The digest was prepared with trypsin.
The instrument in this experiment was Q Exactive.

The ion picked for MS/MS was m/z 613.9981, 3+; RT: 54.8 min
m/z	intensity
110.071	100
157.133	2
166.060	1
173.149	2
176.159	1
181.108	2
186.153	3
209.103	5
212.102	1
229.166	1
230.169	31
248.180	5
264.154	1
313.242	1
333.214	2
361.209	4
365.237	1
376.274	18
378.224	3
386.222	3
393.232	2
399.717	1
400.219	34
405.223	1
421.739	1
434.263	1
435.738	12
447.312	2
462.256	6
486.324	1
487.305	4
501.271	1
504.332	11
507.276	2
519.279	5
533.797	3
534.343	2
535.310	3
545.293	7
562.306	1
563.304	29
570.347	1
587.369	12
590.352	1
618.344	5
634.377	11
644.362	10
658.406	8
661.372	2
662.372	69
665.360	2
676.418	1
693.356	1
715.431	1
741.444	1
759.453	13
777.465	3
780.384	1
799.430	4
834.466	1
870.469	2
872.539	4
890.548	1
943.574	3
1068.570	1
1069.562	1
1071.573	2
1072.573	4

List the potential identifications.
[TMT6plex]-MTTVHAIT[Phospho]ATQK[TMT6plex] (confidence 0.85); or [TMT6plex]-MTTVHAITAT[Phospho]QK[TMT6plex] (confidence 0.10)
Same sequence; the site is what is uncertain.

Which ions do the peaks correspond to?
110.071: Imm-H
181.108: internal HA-CO
209.103: internal HA
230.169: whole tag
333.214: a1+
361.209: b1+
376.274: y1+
400.219: b5++
434.263: a2+
435.738: b6++
462.256: b2+
486.324: y2-H2O+
487.305: y2-NH3+
504.332: y2+
533.797: b8-H3PO4++
535.310: a3+
545.293: b3-H2O+
563.304: b3+
587.369: y3-H2O+
590.352: y9-H3PO4++
634.377: a4+
644.362: b4-H2O+
658.406: y4-H2O+
662.372: b4+
676.418: y4+
759.453: y5-H3PO4+
799.430: b5+
870.469: b6+
872.539: y6-H3PO4+
943.574: y7-H3PO4+